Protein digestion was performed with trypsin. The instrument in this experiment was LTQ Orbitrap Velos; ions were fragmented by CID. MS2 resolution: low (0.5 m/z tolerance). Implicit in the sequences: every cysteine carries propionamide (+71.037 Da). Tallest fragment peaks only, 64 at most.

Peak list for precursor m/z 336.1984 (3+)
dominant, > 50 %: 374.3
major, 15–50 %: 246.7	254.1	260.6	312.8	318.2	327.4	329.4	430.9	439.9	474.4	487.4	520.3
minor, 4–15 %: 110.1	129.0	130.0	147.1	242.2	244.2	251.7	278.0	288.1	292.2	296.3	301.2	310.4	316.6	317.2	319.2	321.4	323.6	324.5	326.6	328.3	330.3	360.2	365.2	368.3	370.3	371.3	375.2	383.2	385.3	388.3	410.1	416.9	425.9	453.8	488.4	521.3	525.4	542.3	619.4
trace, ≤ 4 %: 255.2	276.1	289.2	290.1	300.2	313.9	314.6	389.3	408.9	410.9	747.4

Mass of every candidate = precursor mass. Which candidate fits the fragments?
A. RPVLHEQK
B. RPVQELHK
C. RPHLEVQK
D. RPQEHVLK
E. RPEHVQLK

Answer E: RPEHVQLK. Count of matched b and y ions: 5 for A, 5 for B, 7 for C, 9 for D and 15 for E.

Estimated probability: 99%
Annotation: 147.1 = y1, 388.3 = y3, 487.4 = y4, 244.2 = y4++, 312.8 = y5++, 425.9 = y7++, 254.1 = b2, 383.2 = b3, 520.3 = b4, 260.6 = b4++, 619.4 = b5, 310.4 = b5++, 747.4 = b6, 374.3 = b6++, 430.9 = b7++, 242.2 = y2-H2O, 370.3 = y3-H2O, 368.3 = y6-H2O++, 365.2 = b3-H2O or b6-H2O++, 110.1 = imm H, 389.3 = y3 13C, 488.4 = y4 13C, 521.3 = b4 13C